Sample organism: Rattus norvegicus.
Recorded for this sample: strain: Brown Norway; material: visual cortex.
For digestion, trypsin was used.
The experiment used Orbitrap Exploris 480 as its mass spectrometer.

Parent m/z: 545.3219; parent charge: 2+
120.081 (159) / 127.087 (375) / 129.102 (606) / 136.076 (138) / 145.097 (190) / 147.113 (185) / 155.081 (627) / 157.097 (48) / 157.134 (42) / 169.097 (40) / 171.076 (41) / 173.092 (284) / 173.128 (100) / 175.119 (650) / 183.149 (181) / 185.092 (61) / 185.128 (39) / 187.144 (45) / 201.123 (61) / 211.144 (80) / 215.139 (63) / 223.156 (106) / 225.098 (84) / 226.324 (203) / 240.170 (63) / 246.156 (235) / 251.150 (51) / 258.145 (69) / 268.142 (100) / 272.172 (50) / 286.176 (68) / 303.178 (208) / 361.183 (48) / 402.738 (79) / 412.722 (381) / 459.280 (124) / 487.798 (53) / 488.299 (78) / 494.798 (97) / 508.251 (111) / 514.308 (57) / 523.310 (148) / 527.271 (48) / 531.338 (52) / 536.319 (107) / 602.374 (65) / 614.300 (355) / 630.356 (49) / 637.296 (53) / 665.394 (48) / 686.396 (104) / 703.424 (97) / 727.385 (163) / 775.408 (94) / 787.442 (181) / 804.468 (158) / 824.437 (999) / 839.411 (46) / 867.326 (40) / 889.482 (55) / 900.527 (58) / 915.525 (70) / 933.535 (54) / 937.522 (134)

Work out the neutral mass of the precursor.
A neutral mass of 1088.629 Da follows from (m/z − 1.00728) × 2.

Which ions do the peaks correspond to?
175.119 -> y1+ +R; 531.338 -> y4+ +SIR; 602.374 -> y5+ +A; 703.424 -> y6+ +T; 804.468 -> y7+ +T; 402.738 -> y7++; 459.280 -> y8++ +I; 494.798 -> y9++ +A; 173.092 -> b2+ +TA; 286.176 -> b3+ +I; 915.525 -> b9+; 514.308 -> y4-NH3+; 686.396 -> y6-NH3+; 787.442 -> y7-NH3+; 900.527 -> y8-NH3+; 155.081 -> b2-H2O+; 145.097 -> a2+; 536.319 -> p-H2O++

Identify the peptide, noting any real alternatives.
1) TAITTASIRR (confidence 99%)
Probably mixed in: GPLPLSSQHR (2+, m/z 546.30): 527.271 -> y4+; 614.300 -> y5+; 727.385 -> y6+; 824.437 -> y7+; 937.522 -> y8+